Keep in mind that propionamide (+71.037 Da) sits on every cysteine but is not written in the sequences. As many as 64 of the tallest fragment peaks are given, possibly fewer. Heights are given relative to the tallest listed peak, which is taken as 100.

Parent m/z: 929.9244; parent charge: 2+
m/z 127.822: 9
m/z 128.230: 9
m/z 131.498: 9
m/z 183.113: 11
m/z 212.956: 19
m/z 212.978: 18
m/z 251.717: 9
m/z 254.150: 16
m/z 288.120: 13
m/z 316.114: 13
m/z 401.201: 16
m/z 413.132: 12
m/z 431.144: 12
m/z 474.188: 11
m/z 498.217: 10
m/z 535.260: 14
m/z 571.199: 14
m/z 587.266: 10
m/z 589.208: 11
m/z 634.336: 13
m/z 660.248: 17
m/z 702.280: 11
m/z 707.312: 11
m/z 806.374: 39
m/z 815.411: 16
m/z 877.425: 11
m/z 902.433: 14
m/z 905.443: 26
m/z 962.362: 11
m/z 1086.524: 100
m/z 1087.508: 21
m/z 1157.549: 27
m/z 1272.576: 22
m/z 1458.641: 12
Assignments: b2-18 = 183.113, b3-18 = 254.150, int(SAE) = 288.120, int(AED) = 316.114, b4 = 401.201, b5-18 = 498.217, y10-17^2 = 535.260, b6 = 587.266, y7 = 815.411, y8 = 902.433, y10 = 1086.524, y11 = 1157.549, y12 = 1272.576, y14 = 1458.641
Likeliest peptide: ISAEDADAPSSPNSHVVY 90%
Chemical formula: C79H119N21O31; Theoretical neutral mass: 1857.8381 Da; Matched intensity: 50%; Bond coverage: 6 of 17; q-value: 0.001; Observed mass: 1857.834 Da; Peptide ends: one end was not made by the enzyme

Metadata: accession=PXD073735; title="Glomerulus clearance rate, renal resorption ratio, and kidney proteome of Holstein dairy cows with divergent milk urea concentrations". Sample: Bos taurus. Sample conditions: strain: German Holstein; material: kidney cortex and medulla; medium: total mixed ration, 15% crude protein. The proteins underwent trypsin digestion. The spectra were recorded on Q Exactive HF.